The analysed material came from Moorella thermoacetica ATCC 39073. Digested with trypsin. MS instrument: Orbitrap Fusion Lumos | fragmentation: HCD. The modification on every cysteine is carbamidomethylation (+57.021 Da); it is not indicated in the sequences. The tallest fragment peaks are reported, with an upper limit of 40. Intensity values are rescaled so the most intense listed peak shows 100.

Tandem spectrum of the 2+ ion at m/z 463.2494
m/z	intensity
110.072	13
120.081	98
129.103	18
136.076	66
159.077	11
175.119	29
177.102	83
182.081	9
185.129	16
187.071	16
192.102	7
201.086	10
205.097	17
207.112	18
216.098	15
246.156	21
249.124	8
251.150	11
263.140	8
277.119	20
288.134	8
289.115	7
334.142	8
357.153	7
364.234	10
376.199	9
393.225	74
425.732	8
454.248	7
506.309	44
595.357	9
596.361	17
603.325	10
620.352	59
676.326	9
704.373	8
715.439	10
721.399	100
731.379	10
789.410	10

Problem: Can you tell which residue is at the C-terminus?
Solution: R (arginine).

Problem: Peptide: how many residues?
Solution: 8 residues.

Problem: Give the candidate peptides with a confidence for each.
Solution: {"GFTNIFAR": 0.99}

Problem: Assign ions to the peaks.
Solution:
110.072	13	n/a
120.081	98	F immonium
129.103	18	n/a
136.076	66	n/a
159.077	11	n/a
175.119	29	y1
177.102	83	a2
182.081	9	n/a
185.129	16	n/a
187.071	16	n/a
192.102	7	n/a
201.086	10	n/a
205.097	17	b2
207.112	18	n/a
216.098	15	int TN
246.156	21	y2
249.124	8	int FT
251.150	11	n/a
263.140	8	n/a
277.119	20	n/a
288.134	8	b3-H2O
289.115	7	n/a
334.142	8	n/a
357.153	7	n/a
364.234	10	n/a
376.199	9	y3-NH3
393.225	74	y3
425.732	8	y7-H2O(2+)
454.248	7	p-H2O(2+)
506.309	44	y4
595.357	9	n/a
596.361	17	n/a
603.325	10	y5-NH3
620.352	59	y5
676.326	9	n/a
704.373	8	y6-NH3
715.439	10	n/a
721.399	100	y6
731.379	10	n/a
789.410	10	n/a